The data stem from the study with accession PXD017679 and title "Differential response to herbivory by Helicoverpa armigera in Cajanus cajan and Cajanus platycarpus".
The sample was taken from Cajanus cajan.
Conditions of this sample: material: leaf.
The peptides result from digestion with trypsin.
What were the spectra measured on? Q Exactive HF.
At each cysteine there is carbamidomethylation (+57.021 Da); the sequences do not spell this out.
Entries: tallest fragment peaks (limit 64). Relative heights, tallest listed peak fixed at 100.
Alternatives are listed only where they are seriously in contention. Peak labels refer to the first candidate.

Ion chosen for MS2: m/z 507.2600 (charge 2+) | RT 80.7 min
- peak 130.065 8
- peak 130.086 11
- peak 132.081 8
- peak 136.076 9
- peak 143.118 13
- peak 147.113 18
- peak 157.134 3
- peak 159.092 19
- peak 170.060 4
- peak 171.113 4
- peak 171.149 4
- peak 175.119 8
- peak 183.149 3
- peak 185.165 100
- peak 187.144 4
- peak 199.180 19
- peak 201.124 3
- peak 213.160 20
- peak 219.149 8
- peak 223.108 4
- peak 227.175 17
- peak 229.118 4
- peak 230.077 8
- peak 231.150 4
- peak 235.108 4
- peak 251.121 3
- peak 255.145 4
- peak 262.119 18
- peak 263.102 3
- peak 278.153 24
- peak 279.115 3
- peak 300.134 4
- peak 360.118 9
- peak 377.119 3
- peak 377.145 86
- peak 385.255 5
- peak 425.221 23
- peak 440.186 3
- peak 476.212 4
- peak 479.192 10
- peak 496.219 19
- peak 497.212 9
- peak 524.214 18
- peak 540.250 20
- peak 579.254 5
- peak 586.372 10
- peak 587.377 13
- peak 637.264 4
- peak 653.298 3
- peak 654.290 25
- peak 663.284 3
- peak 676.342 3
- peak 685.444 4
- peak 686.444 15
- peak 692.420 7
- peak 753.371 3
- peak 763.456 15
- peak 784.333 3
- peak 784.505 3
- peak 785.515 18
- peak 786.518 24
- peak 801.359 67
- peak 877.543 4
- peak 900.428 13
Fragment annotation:
y1 147.113
y2 278.153
y3 425.221
y4 540.250
y5 654.290
y6 801.359
y7 900.428
b2 213.160
y1-17 130.086
y5-17 637.264
y6-17 784.333
a2 185.165
internal ND 230.077
internal DF-28 235.108
internal FM-28 251.121
internal FN 262.119
internal DF 263.102
internal FM 279.115
internal FND 377.145
internal VFND 476.212
internal FNDF 524.214
Potential peptides:
- LVFNDFMK: 99%
Elemental formula: C48H72N10O12S | Error: +0.3 ppm | Matched intensity: 58% | Cleavages seen: 7 of 7 | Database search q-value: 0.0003 | Species: Cajanus cajan | Stretches of unproven order: none